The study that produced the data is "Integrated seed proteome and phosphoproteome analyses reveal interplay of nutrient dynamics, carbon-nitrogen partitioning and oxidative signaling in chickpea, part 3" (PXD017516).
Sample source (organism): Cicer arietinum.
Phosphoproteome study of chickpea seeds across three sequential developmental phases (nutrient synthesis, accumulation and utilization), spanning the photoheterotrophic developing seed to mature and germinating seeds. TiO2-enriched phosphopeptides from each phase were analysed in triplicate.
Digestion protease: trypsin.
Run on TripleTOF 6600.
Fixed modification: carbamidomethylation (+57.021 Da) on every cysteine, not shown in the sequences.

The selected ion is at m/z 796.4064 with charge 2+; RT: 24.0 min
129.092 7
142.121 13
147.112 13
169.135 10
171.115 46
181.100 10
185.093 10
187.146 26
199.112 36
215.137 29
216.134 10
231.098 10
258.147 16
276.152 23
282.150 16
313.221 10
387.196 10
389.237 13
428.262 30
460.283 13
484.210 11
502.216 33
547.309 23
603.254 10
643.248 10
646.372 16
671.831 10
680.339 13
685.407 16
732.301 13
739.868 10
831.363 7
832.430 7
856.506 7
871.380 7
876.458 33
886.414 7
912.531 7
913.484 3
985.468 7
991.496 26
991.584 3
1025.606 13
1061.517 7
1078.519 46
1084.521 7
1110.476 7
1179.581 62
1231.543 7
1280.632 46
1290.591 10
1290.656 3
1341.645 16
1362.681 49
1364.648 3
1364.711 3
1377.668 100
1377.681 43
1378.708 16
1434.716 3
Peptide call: ITPTTSDTEVSALEK - 0.99
PTMs: none
Molecular formula: C67H114N16O28
Mass error: -0.4 ppm
Intensity explained: 49%
Bond coverage: 13 of 14
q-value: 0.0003
Stretches of unproven order: T8-E9
Annotation:
147.112: y1
187.146: a2
215.137: b2
231.098: internal TE
258.147: y2-H2O
276.152: y2
389.237: y3
460.283: y4
547.309: y5
646.372: y6
680.339: y13-H2O^2
739.868: y14^2
876.458: y8
991.496: y9
1061.517: y10-NH3
1078.519: y10
1179.581: y11
1280.632: y12
1377.668: y13